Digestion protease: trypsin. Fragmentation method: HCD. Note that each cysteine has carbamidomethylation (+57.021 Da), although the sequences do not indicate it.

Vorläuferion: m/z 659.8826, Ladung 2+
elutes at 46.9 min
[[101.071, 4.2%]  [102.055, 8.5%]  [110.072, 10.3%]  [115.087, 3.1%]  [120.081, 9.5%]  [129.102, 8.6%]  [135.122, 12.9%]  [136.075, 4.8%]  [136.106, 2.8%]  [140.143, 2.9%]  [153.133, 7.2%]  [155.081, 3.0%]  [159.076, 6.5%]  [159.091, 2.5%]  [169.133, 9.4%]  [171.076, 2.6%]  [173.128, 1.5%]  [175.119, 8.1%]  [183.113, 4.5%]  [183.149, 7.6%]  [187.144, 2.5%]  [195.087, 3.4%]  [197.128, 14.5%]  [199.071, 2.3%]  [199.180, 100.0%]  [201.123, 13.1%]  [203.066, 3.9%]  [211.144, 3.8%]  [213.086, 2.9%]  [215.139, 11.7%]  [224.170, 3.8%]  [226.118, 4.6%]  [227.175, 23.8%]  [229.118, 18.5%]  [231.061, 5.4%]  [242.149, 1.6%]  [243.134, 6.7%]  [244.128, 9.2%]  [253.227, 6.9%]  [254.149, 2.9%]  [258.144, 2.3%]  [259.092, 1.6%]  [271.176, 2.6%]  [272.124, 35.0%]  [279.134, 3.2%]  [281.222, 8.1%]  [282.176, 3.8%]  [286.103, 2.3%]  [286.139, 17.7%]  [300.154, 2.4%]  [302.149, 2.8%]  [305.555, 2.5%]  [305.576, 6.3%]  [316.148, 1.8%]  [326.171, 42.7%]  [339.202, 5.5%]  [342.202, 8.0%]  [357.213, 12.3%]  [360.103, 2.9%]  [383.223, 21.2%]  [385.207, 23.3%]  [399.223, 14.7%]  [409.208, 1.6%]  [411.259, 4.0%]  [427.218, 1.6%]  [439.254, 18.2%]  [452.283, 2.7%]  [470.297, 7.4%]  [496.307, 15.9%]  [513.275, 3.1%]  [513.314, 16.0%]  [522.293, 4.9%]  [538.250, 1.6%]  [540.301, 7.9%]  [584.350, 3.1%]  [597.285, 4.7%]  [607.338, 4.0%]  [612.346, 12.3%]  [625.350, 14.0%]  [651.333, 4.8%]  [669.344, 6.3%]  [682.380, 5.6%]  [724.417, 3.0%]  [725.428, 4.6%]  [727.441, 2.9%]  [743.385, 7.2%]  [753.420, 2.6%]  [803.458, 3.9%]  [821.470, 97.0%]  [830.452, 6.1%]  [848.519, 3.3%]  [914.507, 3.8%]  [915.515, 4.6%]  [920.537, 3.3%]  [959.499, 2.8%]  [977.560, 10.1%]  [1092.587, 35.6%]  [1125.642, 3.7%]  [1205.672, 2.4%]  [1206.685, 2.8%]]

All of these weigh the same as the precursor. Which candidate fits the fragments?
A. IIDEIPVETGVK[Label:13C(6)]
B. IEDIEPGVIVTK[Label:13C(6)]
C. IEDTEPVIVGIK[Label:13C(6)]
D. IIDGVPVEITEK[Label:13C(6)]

Selected: D, IIDGVPVEITEK[Label:13C(6)].

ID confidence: 99%
Assigned peaks: [(102.055, "imm. E"), (135.122, "y1-H2O"), (136.106, "y1-NH3"), (153.133, "y1"), (169.133, "int(VP-CO)"), (187.144, "int(IT-CO)"), (197.128, "int(VP)"), (199.180, "a2"), (201.123, "int(ID-CO)"), (215.139, "int(IT)"), (227.175, "b2"), (229.118, "int(ID)"), (243.134, "int(EI)"), (254.149, "int(GVP)"), (272.124, "int(DGV)"), (282.176, "y2"), (286.139, "int(IDG)"), (326.171, "int(PVE)"), (342.202, "b3"), (383.223, "y3"), (385.207, "int(IDGV)"), (399.223, "b4"), (439.254, "int(PVEI)"), (496.307, "y4"), (540.301, "int(PVEIT)"), (607.338, "y5-H2O"), (625.350, "y5"), (669.344, "int(PVEITE)"), (724.417, "y6"), (803.458, "y7-H2O"), (821.470, "y7"), (920.537, "y8"), (977.560, "y9"), (1092.587, "y10"), (1205.672, "y11"), (1206.685, "y11 M+1")]